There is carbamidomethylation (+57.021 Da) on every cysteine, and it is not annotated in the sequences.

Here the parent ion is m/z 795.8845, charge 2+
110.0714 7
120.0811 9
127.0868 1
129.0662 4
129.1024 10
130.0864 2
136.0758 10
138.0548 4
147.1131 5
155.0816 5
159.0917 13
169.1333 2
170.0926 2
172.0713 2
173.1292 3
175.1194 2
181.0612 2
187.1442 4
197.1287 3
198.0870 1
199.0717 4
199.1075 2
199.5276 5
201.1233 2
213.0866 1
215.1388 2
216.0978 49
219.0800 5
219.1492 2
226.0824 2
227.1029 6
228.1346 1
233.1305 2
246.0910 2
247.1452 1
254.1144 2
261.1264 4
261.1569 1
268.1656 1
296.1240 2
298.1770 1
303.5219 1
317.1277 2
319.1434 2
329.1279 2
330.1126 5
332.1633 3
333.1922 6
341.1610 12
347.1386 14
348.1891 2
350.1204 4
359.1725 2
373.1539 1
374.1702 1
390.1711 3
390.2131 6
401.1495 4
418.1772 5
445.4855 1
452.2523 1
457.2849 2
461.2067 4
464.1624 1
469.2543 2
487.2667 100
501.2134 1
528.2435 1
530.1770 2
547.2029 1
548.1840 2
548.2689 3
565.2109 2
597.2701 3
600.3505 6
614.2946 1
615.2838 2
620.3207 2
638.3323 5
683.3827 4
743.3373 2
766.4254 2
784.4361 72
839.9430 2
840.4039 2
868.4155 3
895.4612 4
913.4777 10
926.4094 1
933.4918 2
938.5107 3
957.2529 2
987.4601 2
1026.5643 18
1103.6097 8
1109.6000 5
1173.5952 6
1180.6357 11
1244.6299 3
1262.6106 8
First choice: TNMAM(+15.99)LEPSLPGWK - high, 99%
Chemical formula: C70H111N17O21S2
Precursor mass error: -2.3 ppm
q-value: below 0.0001
Precursor neutral mass: 1589.754 Da
Order taken from the database: T1-N2, P8-S9
Fragment assignments: 127.0868 (internal PG-CO); 129.1024 (y1-H2O); 130.0864 (y1-NH3); 147.1131 (y1); 155.0816 (internal PG); 159.0917 (Imm-W); 173.1292 (internal SL-CO); 198.0870 (b2-H2O); 199.0717 (b2-NH3); 199.1075 (internal EP-CO); 201.1233 (internal SL); 216.0978 (b2); 219.0800 (internal AM(+15.99)); 227.1029 (internal EP); 233.1305 (internal M(+15.99)L-CO); 246.0910 (internal NM); 261.1264 (internal M(+15.99)L); 268.1656 (internal LPG); 298.1770 (internal PSL); 317.1277 (internal NMA); 319.1434 (a3); 329.1279 (b3-H2O); 330.1126 (b3-NH3); 332.1633 (internal AM(+15.99)L); 333.1922 (y2); 341.1610 (internal PGW); 347.1386 (b3); 350.1204 (internal MAM(+15.99)); 390.1711 (internal M(+15.99)LE); 390.2131 (y3); 401.1495 (b4-NH3); 418.1772 (b4); 452.2523 (internal PSLPG); 461.2067 (internal AM(+15.99)LE); 464.1624 (internal NMAM(+15.99)); 469.2543 (y4-H2O); 487.2667 (y4); 501.2134 (b5-CH4SO); 547.2029 (b5-H2O); 548.1840 (b5-NH3); 565.2109 (b5); 600.3505 (y5); 614.2946 (b6-CH4SO); 638.3323 (internal PSLPGW); 743.3373 (b7-CH4SO); 766.4254 (y7-H2O); 784.4361 (y7); 895.4612 (y8-H2O); 913.4777 (y8); 1026.5643 (y9); 1109.6000 (y10-CH4SO); 1173.5952 (y10); 1180.6357 (y11-CH4SO); 1244.6299 (y11)

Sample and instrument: Taxon: Schistosoma mansoni. Recorded for this sample: material: esophageal fragment; time: adult, 45 days after mouse infection. Digested with trypsin.